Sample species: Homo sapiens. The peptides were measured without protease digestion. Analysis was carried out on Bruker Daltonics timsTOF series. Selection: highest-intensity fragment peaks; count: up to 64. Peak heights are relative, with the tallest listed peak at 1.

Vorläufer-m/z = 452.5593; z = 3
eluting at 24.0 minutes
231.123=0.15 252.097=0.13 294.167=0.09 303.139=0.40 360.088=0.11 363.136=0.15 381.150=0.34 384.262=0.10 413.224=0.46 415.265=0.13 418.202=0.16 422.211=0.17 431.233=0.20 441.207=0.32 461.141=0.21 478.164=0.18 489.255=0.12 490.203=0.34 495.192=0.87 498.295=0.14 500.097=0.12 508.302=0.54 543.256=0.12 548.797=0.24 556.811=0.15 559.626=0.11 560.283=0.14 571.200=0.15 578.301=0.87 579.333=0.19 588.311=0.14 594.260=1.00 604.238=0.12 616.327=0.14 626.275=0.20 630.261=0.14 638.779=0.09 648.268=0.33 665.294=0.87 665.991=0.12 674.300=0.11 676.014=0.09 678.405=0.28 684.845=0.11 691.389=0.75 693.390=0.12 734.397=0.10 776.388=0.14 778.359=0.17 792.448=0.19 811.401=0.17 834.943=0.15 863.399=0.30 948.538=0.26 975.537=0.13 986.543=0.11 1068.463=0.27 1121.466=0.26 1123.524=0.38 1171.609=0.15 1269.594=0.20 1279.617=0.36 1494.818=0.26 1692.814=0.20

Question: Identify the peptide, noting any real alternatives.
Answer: NEHNVALFKHF (prob. 99%)

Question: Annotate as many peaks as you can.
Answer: b5 594.260, b6 665.294, y4 578.301, b4 495.192, y5 691.389, y3-H2O 413.224, y2 303.139, b3 381.150, b6-NH3 648.268, y3 431.233, b4-NH3 478.164, HNVA internal 422.211, b3-H2O 363.136, y9++ 556.811, y8 975.537

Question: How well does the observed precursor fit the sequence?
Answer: Calc. m/z 452.5667, error -16.3 ppm.